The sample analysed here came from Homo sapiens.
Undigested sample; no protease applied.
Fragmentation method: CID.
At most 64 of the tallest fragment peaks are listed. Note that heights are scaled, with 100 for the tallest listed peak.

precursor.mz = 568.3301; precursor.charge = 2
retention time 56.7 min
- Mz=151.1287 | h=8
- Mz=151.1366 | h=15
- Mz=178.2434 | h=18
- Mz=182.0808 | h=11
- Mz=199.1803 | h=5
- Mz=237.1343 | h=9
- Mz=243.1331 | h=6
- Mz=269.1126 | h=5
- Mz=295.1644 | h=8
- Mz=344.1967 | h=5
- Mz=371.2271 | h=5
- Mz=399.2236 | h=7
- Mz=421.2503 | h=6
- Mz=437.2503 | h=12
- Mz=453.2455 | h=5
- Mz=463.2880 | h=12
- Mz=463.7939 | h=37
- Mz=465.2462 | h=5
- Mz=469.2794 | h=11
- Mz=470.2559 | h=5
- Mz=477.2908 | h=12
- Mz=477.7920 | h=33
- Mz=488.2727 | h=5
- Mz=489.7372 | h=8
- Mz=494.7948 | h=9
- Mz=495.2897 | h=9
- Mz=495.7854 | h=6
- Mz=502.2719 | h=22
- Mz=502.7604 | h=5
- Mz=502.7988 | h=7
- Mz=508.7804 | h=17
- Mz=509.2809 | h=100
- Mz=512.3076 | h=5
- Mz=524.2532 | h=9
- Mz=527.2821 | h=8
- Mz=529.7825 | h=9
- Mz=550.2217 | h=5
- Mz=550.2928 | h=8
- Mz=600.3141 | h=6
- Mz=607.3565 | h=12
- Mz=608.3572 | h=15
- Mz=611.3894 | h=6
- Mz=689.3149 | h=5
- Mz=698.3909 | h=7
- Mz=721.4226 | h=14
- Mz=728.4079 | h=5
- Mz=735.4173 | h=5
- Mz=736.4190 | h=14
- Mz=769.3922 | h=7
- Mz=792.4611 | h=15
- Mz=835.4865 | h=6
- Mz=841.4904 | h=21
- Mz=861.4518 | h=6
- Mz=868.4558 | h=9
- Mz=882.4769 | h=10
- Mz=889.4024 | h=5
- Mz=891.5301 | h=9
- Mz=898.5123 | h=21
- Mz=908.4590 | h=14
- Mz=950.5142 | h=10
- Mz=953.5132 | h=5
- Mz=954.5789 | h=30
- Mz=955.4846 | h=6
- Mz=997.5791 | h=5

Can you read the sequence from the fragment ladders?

Precursor m/z 568.3301, charge 2+, neutral mass 1134.646 Da.

In the y series, reading runs from the C-terminus and begins at water plus a proton (19.018):
y1 182.0808: +163.0630 = Y
y2 295.1644: +113.0836 = L/I
y ion 721.4226: +426.2582 = an unread stretch
y ion 792.4611: +71.0385 = A
y ion 891.5301: +99.0690 = V
From the last y ion to the intact peptide (MH+): 244.12 = tentatively F + P, or L/I + M, order unknown

Here is the b series, read from the N-terminus and starting from a proton (1.007):
b ion 344.1967: +343.1894 = an unread stretch
b ion 600.3141: +256.1174 = a gap consistent with Q + Q
b ion 728.4079: +128.0938 = K
b ion 841.4904: +113.0825 = L/I
b ion 954.5789: +113.0885 = L/I
Remainder from the last b ion to MH+ minus water: 163.06 = Y

Across the two ladders, b 600.3141 to the complement of y 721.4226: 185.08 = tentatively A + N, or G + Q, order unknown

These steps get as far as <gap 244.12>VA<gap 185.08>KLLY, leaving the gaps open. Any L could be I.

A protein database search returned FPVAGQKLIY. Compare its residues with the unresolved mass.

244.12 Da is FP, whose residues add up to 244.121.
185.08 Da is GQ, whose residues add up to 185.080.
Total: 1134.644 Da calculated, 1134.646 Da from the precursor.

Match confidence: firm
Ion assignments: 182.0808 -> y1+; 295.1644 -> y2+; 344.1967 -> b3+; 421.2503 -> b8++; 453.2455 -> PVAGQ internal; 469.2794 -> b9-NH3++; 477.7920 -> b9++; 494.7948 -> y9++; 600.3141 -> b6+; 721.4226 -> y6+; 728.4079 -> b7+; 792.4611 -> y7+; 841.4904 -> b8+; 891.5301 -> y8+; 954.5789 -> b9+